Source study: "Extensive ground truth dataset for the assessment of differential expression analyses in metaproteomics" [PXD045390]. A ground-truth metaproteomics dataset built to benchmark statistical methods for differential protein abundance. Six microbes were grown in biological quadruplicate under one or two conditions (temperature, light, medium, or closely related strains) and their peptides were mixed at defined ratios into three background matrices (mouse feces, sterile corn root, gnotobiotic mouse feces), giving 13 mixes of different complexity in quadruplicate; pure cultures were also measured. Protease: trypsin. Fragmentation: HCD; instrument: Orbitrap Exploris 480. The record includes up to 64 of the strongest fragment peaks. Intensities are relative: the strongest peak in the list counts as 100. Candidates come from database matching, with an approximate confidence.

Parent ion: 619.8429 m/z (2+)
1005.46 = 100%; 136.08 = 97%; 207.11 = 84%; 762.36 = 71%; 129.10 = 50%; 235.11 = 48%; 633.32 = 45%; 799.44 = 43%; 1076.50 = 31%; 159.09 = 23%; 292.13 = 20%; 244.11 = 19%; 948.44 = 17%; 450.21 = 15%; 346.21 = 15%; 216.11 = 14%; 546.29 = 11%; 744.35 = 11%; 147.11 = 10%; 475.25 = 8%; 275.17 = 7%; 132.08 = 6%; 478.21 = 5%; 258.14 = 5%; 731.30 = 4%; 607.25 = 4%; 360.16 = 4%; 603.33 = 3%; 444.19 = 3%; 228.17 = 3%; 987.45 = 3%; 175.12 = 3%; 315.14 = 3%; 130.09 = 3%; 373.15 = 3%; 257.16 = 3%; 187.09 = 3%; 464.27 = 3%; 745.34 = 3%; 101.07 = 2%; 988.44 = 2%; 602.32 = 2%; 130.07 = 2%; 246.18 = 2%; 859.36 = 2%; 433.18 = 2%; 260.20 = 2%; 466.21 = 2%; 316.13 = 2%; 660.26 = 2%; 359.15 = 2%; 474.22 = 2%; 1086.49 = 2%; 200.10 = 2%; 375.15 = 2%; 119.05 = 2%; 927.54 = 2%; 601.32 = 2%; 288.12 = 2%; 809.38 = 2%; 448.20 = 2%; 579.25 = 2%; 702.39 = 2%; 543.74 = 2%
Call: (pyro)-QTVKPVNVNTR
Probability: 0.60
Other contenders: nothing close
Measured neutral mass: 1237.671 Da
Ion assignments: 101.07 imm Q | 175.12 y(1) | 464.27 y(8) 2+ | 603.33 y(5) | 702.39 y(6) | 799.44 y(7) | 927.54 y(8)
Probable co-eluting peptide: YAGWESAEAQK, charge 2, m/z 620.29; its peaks: 147.11 y(1) | 235.11 b(2) | 275.17 y(2) | 292.13 b(3) | 346.21 y(3) | 475.25 y(4) | 478.21 b(4) | 546.29 y(5) | 607.25 b(5) | 633.32 y(6) | 762.36 y(7) | 948.44 y(8) | 1005.46 y(9) | 1076.50 y(10)